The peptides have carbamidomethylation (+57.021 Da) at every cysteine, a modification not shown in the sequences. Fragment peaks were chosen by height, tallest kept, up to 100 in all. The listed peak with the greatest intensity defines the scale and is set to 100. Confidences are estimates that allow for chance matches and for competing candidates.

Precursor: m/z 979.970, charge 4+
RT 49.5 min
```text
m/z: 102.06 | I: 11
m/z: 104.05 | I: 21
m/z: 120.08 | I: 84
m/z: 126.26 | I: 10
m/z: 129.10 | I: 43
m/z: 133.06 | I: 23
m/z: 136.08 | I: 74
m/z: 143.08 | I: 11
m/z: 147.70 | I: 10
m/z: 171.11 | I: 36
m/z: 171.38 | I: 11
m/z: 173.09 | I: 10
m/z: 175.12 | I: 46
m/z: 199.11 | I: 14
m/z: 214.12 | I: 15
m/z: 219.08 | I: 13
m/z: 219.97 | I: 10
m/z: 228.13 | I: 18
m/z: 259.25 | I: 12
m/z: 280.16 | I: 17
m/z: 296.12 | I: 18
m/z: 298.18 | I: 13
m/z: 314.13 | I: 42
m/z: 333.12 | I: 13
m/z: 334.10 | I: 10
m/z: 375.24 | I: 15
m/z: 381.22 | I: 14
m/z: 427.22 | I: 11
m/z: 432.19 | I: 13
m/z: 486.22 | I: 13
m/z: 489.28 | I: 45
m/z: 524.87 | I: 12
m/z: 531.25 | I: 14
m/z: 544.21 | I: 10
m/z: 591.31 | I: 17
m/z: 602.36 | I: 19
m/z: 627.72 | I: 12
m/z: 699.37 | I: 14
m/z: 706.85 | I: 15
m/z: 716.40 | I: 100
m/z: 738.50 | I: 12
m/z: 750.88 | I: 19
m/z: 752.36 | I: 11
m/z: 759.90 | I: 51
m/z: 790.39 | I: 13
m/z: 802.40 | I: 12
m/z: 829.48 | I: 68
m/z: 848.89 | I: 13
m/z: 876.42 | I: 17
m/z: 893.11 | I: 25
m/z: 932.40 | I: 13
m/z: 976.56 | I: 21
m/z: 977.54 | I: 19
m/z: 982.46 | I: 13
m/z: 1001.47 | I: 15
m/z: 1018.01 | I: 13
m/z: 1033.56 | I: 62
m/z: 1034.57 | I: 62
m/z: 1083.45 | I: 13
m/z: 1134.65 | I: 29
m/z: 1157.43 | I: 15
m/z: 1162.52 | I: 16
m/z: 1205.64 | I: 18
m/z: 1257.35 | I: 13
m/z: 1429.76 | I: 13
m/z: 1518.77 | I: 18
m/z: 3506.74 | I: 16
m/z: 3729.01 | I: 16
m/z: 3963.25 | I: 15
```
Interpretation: ESPLSLYNEELVSMNVQGDYEPTDATGFININSLR isolated at M+1 (confidence 85%)
Modified residues: none
Monoisotopic mass: 3914.8520 Da
Matched intensity: 67%
From protein: Argininosuccinate synthase (ASS1, P00966)
Precursor neutral mass: 3915.851 Da (M+1 peak)
Order not fixed by the main ion series: E1-P3, S5-Y7, N8-E10, L11-E21, P22-D24, S33-L34
Explained peaks: a1 102.06 | imm. M 104.05 | imm. F 120.08 | imm. Y 136.08 | PT-CO internal 171.11 | AT internal 173.09 | y1 175.12 | PT internal 199.11 | NV internal 214.12 | SM internal 219.08 | VQ internal 228.13 | SPL-H2O internal 280.16 | b3-H2O 296.12 | SPL internal 298.18 | b3 314.13 | SMN internal 333.12 | y3 375.24 | b4 427.22 | VSMN internal 432.19 | y4 489.28 | y5 602.36 | y6-NH3 699.37 | y6 716.40 | y14-H2O++ 750.88 | y14++ 759.90 | b7 790.39 | y7 829.48 | y8 976.56 | y9 1033.56 | y9 13C 1034.57 | y10 1134.65 | b10 1162.52 | y11 1205.64 | y14 1518.77

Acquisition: Source organism: Homo sapiens. The peptides come from proteins digested with trypsin. The data were collected using HCD fragmentation.